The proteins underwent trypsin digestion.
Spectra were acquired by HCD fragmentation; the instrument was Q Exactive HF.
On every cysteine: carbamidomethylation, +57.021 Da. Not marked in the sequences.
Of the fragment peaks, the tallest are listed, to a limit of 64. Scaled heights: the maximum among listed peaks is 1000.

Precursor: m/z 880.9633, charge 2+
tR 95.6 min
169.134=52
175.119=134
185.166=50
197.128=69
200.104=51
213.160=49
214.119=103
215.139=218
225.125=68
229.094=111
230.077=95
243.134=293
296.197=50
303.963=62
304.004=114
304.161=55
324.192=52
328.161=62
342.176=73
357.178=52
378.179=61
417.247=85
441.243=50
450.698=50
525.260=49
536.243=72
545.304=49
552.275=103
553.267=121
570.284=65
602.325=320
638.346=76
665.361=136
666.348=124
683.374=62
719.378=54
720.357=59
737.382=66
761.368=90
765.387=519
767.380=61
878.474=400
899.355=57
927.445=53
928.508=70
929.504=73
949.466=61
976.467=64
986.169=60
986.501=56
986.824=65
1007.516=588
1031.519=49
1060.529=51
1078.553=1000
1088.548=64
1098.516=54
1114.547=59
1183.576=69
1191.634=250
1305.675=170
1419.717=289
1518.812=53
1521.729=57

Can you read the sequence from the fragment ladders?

The precursor sits at m/z 880.9633 with charge 2+, so the neutral mass is 1759.912 Da.

y ladder, read from the C-terminal end, beginning with water plus a proton (19.018):
y1 175.119: +156.101 = R
y2 304.161: +129.042 = E
y3 417.247: +113.086 = L/I
y4 545.304: +128.057 = Q
y5 602.325: +57.021 = G
y6 765.387: +163.062 = Y
y7 878.474: +113.087 = L/I
y8 1007.516: +129.042 = E
y9 1078.553: +71.037 = A
y10 1191.634: +113.081 = L/I
y11 1305.675: +114.041 = N
y12 1419.717: +114.042 = N
Going from the last y ion to the whole peptide (MH+): 341.20 = an unread stretch

From a start of one proton (1.007), the b ions read from the N-terminal end:
b2 243.134: +242.127 = maybe E + L/I, or K + N; order not shown
b 570.284: +327.150 = an unread stretch
b 683.374: +113.090 = L/I

The complement of y 1419.717 lies 99.08 from b 243.134: V

Reading, N- to C-terminus: <242.127>VNNLAELYGQLER (unresolved stretches are given as masses). Read L as L or I.

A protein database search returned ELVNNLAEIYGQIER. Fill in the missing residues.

242.127 = EL (calculated 242.127)
Peptide mass: 1759.910 Da (calculated).

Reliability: 99%
Fragment annotation:
  175.119 y1
  304.161 y2
  417.247 y3
  545.304 y4
  602.325 y5
  765.387 y6
  878.474 y7
  1007.516 y8
  1078.553 y9
  1191.634 y10
  1305.675 y11
  1419.717 y12
  1518.812 y13
  243.134 b2
  570.284 b5
  683.374 b6
  1060.529 y9-H2O
  225.125 b2-H2O
  324.192 b3-H2O
  552.275 b5-H2O
  553.267 b5-NH3
  665.361 b6-H2O
  666.348 b6-NH3
  737.382 b7-NH3
  215.139 a2
  185.166 int LV-CO
  213.160 int LV
  214.119 int VN
  229.094 int NN
  328.161 int VNN
  342.176 int NNL
  441.243 int LVNN